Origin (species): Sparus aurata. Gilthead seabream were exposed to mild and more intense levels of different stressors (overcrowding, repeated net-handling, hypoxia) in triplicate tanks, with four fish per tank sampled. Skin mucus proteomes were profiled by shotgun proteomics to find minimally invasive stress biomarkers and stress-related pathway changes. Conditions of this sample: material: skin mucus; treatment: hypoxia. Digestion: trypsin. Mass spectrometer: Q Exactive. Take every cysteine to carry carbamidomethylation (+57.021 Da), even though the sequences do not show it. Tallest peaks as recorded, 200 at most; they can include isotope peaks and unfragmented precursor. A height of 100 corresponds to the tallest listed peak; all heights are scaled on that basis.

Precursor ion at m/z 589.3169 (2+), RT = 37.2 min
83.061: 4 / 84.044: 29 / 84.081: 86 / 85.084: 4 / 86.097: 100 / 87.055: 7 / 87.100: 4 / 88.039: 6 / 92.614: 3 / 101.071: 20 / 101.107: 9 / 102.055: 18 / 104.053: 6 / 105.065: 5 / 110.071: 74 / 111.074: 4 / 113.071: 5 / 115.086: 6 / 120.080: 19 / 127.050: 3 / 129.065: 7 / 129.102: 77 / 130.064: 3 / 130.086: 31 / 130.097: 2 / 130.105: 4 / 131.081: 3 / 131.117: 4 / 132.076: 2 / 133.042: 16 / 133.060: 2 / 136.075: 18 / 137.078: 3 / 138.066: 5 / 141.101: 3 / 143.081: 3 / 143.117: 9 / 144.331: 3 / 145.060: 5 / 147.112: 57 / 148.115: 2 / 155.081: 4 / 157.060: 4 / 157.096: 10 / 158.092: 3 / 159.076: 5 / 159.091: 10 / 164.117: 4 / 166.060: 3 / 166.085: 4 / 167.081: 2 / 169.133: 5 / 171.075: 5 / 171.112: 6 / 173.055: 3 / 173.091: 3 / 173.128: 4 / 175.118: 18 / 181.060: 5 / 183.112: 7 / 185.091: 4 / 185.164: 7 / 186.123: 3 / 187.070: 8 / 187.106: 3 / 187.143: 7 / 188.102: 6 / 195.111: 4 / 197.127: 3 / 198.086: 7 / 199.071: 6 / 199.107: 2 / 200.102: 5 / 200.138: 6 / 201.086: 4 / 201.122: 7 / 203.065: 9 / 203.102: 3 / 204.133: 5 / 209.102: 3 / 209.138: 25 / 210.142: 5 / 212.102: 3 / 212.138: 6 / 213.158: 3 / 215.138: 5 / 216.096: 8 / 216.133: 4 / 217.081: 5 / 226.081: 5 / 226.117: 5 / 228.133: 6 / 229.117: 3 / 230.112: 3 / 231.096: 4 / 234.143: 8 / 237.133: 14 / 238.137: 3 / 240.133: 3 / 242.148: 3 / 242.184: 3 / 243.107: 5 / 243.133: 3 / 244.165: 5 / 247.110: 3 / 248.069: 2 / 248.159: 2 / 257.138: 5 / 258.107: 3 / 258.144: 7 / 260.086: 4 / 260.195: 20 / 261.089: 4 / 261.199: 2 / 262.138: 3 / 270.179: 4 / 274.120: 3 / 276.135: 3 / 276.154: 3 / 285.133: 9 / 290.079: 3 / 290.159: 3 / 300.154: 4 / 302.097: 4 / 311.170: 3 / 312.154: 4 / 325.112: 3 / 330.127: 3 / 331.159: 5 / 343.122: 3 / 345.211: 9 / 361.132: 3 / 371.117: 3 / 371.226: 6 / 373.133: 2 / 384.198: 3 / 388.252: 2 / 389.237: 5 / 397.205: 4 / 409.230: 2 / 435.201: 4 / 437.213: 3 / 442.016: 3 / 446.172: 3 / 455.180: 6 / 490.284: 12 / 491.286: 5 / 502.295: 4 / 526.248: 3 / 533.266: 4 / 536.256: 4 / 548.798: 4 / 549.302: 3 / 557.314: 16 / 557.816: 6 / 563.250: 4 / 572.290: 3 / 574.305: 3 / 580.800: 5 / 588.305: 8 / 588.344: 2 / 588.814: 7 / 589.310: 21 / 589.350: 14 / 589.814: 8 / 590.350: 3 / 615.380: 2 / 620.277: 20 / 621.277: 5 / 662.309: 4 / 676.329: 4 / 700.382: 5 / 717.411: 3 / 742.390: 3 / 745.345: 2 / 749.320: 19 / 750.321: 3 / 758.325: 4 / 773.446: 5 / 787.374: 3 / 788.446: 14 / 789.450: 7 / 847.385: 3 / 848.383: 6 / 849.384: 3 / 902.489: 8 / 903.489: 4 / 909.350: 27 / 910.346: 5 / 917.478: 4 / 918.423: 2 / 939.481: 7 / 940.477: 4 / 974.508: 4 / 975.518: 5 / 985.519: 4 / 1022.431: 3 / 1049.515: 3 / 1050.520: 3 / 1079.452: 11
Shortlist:
- KM(+15.99)ESALNQLK (confidence 0.99)
PTMs: oxidation on M2
Calculated mass: 1176.6173 Da
Error: +1.7 ppm
Explained intensity: 39%
Backbone bonds with an ion: 8 of 9
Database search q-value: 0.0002
Neutral mass: 1176.619 Da
Stretches of unproven order: S4-A5
Annotation:
* 147.112 = y1 +K
* 260.195 = y2 +L
* 388.252 = y3 +Q
* 502.295 = y4 +N
* 615.380 = y5 +L
* 773.446 = y7 +SA
* 902.489 = y8 +E
* 1049.515 = y9 +M(+15.99)
* 276.135 = b2 +KM(+15.99)
* 563.250 = b5 +ESA
* 676.329 = b6 +L
* 918.423 = b8 +NQ
* 129.102 = y1-H2O
* 130.086 = y1-NH3
* 242.184 = y2-H2O
* 371.226 = y3-NH3
* 985.519 = y9-CH4SO
* 212.138 = b2-CH4SO
* 101.107 = a1
* 557.314 = p-CH4SO^2
* 580.800 = p-NH3^2
* 589.310 = p^2
* 84.044 = Imm-E-H2O
* 84.081 = Imm-K-NH3
* 86.097 = Imm-L/I
* 87.055 = Imm-N
* 101.071 = Imm-Q
* 102.055 = Imm-E
* 104.053 = Imm-M
* 85.084 = Imm-K-NH3+i
* 87.100 = Imm-L/I+i
* 148.115 = y1+i
* 261.199 = y2+i
* 557.816 = p-CH4SO^2+i
* 589.814 = p^2+i
* 903.489 = y8+i
* 1050.520 = y9+i